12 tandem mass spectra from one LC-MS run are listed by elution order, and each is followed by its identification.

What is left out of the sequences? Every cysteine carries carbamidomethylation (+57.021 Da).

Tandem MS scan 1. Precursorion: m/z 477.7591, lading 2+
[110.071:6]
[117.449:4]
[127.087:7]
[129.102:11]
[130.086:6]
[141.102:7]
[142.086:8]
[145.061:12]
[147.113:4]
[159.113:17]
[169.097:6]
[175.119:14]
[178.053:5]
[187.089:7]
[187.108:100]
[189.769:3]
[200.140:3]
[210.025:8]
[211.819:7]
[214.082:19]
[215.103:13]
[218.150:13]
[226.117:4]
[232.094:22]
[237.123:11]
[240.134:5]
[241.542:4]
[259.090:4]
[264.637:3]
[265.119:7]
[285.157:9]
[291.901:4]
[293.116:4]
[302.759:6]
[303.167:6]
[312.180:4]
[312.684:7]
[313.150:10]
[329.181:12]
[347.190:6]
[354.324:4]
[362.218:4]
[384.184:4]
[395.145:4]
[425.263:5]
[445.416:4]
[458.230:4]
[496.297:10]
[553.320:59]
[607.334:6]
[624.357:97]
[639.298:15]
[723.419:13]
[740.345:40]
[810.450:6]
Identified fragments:
mz,ion
175.119,y1 +R
425.263,y3 +HL
496.297,y4 +A
624.357,y5 +Q
312.684,y5^2+
723.419,y6 +V
362.218,y6^2+
810.450,y7 +S
145.061,b2 +GS
232.094,b3 +S
607.334,y5-NH3
214.082,b3-H2O
313.150,b4-H2O
110.071,imm. H
Top candidate: GSSVQAHLR
Match confidence: very strong, 99%
Other candidates: -
Mods: none
Precursor error: -0.7 ppm
Cleavages seen: 6 of 8
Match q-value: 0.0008
From protein: Transmembrane channel-like protein (Tmc6, F7D254)
Neutral mass: 953.504 Da

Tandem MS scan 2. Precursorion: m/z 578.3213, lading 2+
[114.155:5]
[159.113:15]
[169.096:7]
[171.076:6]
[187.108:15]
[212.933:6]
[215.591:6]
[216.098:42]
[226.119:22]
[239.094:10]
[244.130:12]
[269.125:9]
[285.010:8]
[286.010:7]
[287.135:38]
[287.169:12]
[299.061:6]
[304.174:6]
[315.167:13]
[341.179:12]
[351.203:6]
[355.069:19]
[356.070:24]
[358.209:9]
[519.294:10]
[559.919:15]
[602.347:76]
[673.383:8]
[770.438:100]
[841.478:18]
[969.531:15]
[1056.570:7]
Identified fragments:
mz,ion
602.347,y6
673.383,y7 +A
770.438,y8 +P
841.478,y9 +A
969.531,y11 +GA
1056.570,y12 +S
187.108,b2 +VS
244.130,b3 +G
315.167,b4 +A
169.096,b2-H2O
226.119,b3-H2O
159.113,a2
287.169,a4
216.098,internal-SGA
287.135,internal-SGAA
Top candidate: VSGAAPAPGTISK
Match confidence: very strong, 99%
Other candidates: -
Mods: none
Precursor error: -1.3 ppm
Cleavages seen: 7 of 12
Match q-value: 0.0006
Neutral mass: 1154.628 Da

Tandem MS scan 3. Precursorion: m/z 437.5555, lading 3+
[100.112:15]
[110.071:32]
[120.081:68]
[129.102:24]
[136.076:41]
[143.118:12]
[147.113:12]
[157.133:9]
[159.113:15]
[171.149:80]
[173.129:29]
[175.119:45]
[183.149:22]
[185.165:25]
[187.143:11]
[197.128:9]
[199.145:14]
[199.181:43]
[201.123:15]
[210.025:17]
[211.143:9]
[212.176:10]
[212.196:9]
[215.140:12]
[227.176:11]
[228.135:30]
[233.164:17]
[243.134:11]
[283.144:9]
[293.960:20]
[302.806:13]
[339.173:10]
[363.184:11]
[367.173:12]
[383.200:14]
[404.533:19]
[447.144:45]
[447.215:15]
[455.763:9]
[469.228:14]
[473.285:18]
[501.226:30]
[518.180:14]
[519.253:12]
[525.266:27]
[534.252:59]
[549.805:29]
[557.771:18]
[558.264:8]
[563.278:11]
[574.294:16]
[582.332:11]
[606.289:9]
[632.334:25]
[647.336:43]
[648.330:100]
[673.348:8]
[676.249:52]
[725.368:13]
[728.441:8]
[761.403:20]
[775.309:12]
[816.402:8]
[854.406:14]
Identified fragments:
mz,ion
175.119,y1 +R
473.285,y4 +NIA
725.368,y6 +HD
363.184,y6^2+
854.406,y7 +E
501.226,y8^2+ +M[+15.9949]
557.771,y9^2+ +L
606.289,y10^2+ +P
404.533,y10^3+
197.128,b2 +VP
469.228,y8-CH4SO^2+
574.294,y10-CH4SO^2+
110.071,imm. H
Top candidate: VPLM[+15.9949]EHDNIAR
Match confidence: strong, 90%
Other candidates: -
Mods: oxidation on M4
Precursor error: -0.2 ppm
Cleavages seen: 7 of 10
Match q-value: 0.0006
Neutral mass: 1309.645 Da

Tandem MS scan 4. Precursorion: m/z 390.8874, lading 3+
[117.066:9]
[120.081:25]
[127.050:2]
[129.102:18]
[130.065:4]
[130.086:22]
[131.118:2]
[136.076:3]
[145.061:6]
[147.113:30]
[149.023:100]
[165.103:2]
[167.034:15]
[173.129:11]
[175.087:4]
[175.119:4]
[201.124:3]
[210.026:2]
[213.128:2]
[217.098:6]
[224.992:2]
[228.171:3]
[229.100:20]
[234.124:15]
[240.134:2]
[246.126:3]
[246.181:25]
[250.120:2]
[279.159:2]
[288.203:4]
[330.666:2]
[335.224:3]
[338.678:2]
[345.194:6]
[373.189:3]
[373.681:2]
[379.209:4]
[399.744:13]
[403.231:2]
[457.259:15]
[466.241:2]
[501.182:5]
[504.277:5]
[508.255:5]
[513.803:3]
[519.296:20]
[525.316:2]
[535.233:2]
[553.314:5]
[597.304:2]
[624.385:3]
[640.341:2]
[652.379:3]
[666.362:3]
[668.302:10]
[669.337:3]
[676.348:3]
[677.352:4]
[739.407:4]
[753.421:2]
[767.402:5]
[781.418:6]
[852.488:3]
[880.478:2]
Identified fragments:
mz,ion
147.113,y1 +K
246.181,y2 +V
335.224,y6^2+
399.744,y7^2+ +E
457.259,y8^2+ +D
513.803,y9^2+ +L
145.061,b2 +GS
129.102,y1-H2O
130.086,y1-NH3
228.171,y2-H2O
127.050,b2-H2O
240.134,b3-H2O
117.066,a2
Top candidate: GSLDERPVAVK
Match confidence: very strong, 99%
Other candidates: -
Mods: none
Precursor error: -0.1 ppm
Cleavages seen: 6 of 10
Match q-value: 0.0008
Neutral mass: 1169.640 Da

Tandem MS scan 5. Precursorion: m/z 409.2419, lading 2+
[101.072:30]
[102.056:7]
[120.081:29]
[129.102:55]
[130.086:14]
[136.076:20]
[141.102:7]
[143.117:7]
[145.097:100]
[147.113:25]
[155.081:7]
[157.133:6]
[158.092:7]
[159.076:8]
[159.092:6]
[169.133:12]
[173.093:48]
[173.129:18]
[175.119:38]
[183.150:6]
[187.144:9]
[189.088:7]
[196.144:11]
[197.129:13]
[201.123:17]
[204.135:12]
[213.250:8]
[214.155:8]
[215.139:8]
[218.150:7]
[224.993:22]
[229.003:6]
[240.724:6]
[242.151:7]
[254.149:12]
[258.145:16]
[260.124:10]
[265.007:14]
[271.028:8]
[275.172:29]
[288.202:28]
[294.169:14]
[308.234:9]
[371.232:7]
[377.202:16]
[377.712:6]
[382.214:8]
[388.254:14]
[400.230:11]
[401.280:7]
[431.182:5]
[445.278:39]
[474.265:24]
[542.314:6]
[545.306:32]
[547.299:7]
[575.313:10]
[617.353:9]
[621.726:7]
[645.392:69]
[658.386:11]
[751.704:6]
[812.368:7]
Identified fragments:
mz,ion
147.113,y1 +K
204.135,y2 +G
275.172,y3 +A
388.254,y4 +L
445.278,y5 +G
645.392,y7 +SL
173.093,b2 +TA
260.124,b3 +S
129.102,y1-H2O
130.086,y1-NH3
258.145,y3-NH3
371.232,y4-NH3
155.081,b2-H2O
145.097,a2
242.151,internal-GLA
Top candidate: TASLGLAGK
Match confidence: very strong, 99%
Other candidates: -
Mods: none
Precursor error: -1.6 ppm
Cleavages seen: 7 of 8
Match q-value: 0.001
Neutral mass: 816.469 Da

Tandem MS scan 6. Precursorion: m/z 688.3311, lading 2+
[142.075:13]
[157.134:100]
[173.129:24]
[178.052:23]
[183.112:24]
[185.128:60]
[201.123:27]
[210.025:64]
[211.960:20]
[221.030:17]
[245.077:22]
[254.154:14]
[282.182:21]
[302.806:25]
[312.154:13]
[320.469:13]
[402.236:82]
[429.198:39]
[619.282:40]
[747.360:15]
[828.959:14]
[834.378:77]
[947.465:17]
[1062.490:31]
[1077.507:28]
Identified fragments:
mz,ion
402.236,y4
619.282,y6 +GC
834.378,y8 +SQ
947.465,y9 +I
1062.490,y10 +D
185.128,b2 +AI
429.198,b4 +ED
157.134,a2
173.129,internal-IS-CO
183.112,internal-IS-H2O
201.123,internal-IS
245.077,internal-ED
Top candidate: AIEDISQGCPASK
Match confidence: very strong, 99%
Other candidates: -
Mods: only the fixed ones
Precursor error: +2.0 ppm
Cleavages seen: 6 of 12
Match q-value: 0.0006
From protein: Sprouty-related protein with EVH-1 domain 1 (Spred1, A6HP93)
Neutral mass: 1374.648 Da

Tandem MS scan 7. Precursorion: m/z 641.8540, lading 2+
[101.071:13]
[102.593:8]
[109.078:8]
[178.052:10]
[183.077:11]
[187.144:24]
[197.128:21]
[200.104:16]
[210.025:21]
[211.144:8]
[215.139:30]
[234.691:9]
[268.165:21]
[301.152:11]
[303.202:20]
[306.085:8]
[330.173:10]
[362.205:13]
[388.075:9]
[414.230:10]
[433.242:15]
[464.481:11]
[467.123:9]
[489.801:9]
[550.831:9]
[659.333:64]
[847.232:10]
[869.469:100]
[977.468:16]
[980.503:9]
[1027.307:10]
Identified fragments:
mz,ion
362.205,y3 +SQK
433.242,y4 +A
659.333,y6 +PE
330.173,y6^2+
869.469,y8 +PL
215.139,b2 +LT
414.230,b4 +AQ
980.503,y9-NH3
197.128,b2-H2O
268.165,b3-H2O
187.144,a2
200.104,internal-AQ
211.144,internal-PL
301.152,internal-TAQ
101.071,imm. Q
Top candidate: LTAQPLPEASQK
Match confidence: strong, 90%
Other candidates: -
Mods: none
Precursor error: +0.5 ppm
Cleavages seen: 5 of 11
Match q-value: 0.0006
From protein: Neural proliferation differentiation and control protein 1 (Npdc1, F7EWX9)
Neutral mass: 1281.693 Da

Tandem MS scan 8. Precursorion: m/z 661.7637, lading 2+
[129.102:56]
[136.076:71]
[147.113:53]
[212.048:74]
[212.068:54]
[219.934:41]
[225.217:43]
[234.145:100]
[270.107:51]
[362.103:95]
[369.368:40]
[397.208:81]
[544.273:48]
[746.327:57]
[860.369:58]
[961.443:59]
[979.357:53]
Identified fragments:
mz,ion
147.113,y1 +K
234.145,y2 +S
397.208,y3 +Y
544.273,y4 +F
746.327,y6 +SD
860.369,y7 +N
961.443,y8 +T
362.103,b3 +[+42.0106]-GDM[+15.9949]
129.102,y1-H2O
136.076,imm. Y
Top candidate: [+42.0106]-GDM[+15.9949]TNSDFYSK
Match confidence: very strong, 99%
Other candidates: -
Mods: acetylation on the N-terminus and oxidation on M3
Precursor error: -0.3 ppm
Cleavages seen: 7 of 10
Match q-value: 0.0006
Neutral mass: 1321.513 Da

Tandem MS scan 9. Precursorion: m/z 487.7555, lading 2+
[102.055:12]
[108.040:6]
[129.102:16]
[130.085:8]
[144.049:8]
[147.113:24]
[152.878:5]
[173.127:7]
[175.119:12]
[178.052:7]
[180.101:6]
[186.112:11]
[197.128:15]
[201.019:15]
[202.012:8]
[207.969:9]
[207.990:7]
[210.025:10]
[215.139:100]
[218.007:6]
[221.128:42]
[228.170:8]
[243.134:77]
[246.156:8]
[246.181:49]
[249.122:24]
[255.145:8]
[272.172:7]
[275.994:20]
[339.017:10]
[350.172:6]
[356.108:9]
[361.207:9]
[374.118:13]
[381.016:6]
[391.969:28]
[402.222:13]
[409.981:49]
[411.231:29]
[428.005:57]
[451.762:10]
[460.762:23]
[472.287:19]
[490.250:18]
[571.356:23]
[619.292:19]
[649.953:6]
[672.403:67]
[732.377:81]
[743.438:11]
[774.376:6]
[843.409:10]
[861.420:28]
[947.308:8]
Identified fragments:
mz,ion
147.113,y1 +K
246.181,y2 +V
361.207,y3 +D
490.250,y4 +E
619.292,y5 +E
732.377,y6 +L
861.420,y7 +E
243.134,b2 +LE
129.102,y1-H2O
130.085,y1-NH3
228.170,y2-H2O
843.409,y7-H2O
215.139,a2
356.108,internal-EED-H2O
374.118,internal-EED
102.055,imm. E
Top candidate: LELEEDVK
Match confidence: very strong, 99%
Other candidates: -
Mods: none
Precursor error: -0.4 ppm
Cleavages seen: 7 of 7
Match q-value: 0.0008
Neutral mass: 973.496 Da

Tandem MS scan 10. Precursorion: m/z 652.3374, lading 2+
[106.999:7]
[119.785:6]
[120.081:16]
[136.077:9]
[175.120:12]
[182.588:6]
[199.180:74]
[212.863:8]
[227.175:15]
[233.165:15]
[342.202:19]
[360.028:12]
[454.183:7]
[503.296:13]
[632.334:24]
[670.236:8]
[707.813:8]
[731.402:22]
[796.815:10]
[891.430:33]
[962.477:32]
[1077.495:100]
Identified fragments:
mz,ion
175.120,y1 +R
503.296,y4 +NTL
632.334,y5 +E
731.402,y6 +V
891.430,y7 +C
962.477,y8 +A
1077.495,y9 +D
227.175,b2 +LI
342.202,b3 +D
199.180,a2
Top candidate: LIDACVENTLR
Match confidence: very strong, 99%
Other candidates: -
Mods: only the fixed ones
Precursor error: +0.0 ppm
Cleavages seen: 7 of 10
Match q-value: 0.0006
From protein: Phospholipid-transporting ATPase ABCA3 (Abca3, A0A0G2K1Q8)
Neutral mass: 1302.660 Da

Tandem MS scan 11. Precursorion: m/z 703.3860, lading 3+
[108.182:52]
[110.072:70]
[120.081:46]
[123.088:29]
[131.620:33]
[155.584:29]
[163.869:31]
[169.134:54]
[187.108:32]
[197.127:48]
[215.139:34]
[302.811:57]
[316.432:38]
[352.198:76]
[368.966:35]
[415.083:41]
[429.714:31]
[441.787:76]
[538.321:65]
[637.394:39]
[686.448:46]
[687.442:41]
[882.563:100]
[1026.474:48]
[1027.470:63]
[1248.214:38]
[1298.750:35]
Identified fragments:
mz,ion
686.448,y6
882.563,y8 +PV
441.787,y8^2+
215.139,b2 +TL
352.198,b3 +H
1026.474,b8
197.127,b2-H2O
538.321,internal-PVVEL
637.394,internal-PVVELV
110.072,imm. H
120.081,imm. F
Top candidate: TLHPFWEDVTPVVELVVK
Match confidence: strong, 90%
Other candidates: -
Mods: none
Precursor error: +0.4 ppm
Cleavages seen: 5 of 17
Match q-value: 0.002
Neutral mass: 2107.136 Da

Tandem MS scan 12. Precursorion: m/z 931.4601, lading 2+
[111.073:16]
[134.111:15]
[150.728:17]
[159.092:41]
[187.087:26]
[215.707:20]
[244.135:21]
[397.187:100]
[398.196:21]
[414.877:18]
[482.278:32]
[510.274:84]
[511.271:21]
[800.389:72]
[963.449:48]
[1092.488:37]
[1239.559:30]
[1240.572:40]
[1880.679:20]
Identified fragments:
mz,ion
800.389,y8
963.449,y9 +Y
1092.488,y10 +E
1239.559,y11 +F
397.187,b3 +[-17.0265]-QVW
510.274,b4 +L
482.278,a4
159.092,imm. W
1240.572,y11 isotope
Top candidate: [-17.0265]-QVWLLFEYPESSGPAR
Match confidence: strong, 90%
Other candidates: -
Mods: cyclisation to pyroglutamate on the N-terminus
Precursor error: +0.5 ppm
Cleavages seen: 6 of 15
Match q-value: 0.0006
Neutral mass: 1860.906 Da

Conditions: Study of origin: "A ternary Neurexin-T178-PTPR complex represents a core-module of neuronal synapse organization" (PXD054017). Species listed for the study: Mus musculus and Rattus norvegicus. Conditions of this sample: genotype: T178B knockdown (shRNA); treatment: affinity purification with anti-PTPRS; method: Q Exactive HF-X, HCD top25. Enzyme used for proteolysis: trypsin.